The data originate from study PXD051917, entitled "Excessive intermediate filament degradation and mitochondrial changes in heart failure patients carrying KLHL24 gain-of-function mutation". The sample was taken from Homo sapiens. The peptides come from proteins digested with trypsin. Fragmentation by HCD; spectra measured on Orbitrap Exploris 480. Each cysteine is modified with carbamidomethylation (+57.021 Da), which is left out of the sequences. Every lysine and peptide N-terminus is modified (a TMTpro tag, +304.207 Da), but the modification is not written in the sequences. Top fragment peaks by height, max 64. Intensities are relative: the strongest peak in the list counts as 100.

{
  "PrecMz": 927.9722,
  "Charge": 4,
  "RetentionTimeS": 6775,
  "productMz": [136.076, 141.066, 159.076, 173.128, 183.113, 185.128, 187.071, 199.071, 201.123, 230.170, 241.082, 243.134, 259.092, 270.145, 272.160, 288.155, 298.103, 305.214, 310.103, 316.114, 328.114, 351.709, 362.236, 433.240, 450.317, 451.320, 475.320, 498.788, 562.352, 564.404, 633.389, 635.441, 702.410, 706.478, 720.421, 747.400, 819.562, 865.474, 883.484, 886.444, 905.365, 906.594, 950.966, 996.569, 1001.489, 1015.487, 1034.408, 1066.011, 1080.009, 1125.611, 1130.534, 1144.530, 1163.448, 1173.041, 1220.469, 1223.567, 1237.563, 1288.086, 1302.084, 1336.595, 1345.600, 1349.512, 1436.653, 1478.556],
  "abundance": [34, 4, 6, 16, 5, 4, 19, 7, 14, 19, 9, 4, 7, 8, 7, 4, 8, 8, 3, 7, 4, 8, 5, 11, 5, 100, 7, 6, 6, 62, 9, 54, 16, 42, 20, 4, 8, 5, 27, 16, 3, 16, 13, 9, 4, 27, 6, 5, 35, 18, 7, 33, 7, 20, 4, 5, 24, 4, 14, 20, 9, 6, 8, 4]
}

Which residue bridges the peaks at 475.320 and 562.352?
With a residue mass of 87.032, serine (S) matches the gap of 87.032.

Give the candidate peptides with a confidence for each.
GLSASYLEPDRYDEEEEGEESISLAAIK - 99%

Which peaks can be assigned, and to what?
451.320 -> y1 | 564.404 -> y2 | 635.441 -> y3 | 706.478 -> y4 | 819.562 -> y5 | 906.594 -> y6 | 362.236 -> b1 | 475.320 -> b2 | 562.352 -> b3 | 633.389 -> b4 | 720.421 -> b5 | 883.484 -> b6 | 996.569 -> b7 | 1125.611 -> b8 | 747.400 -> b11++ | 886.444 -> b13++ | 950.966 -> b14++ | 1015.487 -> b15++ | 1080.009 -> b16++ | 1144.530 -> b17++ | 1173.041 -> b18++ | 1237.563 -> b19++ | 1302.084 -> b20++ | 1345.600 -> b21++ | 702.410 -> b5-H2O | 865.474 -> b6-H2O | 1336.595 -> b21-H2O++ | 1436.653 -> b23-H2O++ | 141.066 -> internal SA-H2O | 159.076 -> internal SA | 173.128 -> internal LS-CO | 183.113 -> internal LS-H2O | 185.128 -> internal LA | 187.071 -> internal EG | 201.123 -> internal LS | 241.082 -> internal EE-H2O | 243.134 -> internal LE | 259.092 -> internal EE | 270.145 -> internal SIS-H2O | 272.160 -> internal LSA | 288.155 -> internal SIS | 298.103 -> internal EEG-H2O | 316.114 -> internal EEG | 136.076 -> Y immonium | 305.214 -> cleaved tag

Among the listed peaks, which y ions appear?
y1, y2, y3, y4, y5 and y6.

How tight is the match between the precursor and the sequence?
The computed m/z is 927.9710; the error is therefore +1.2 ppm.

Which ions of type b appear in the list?
b1, b2, b3, b4, b5, b6, b7, b8, b11, b13, b14, b15, b16, b17, b18, b19, b20 and b21.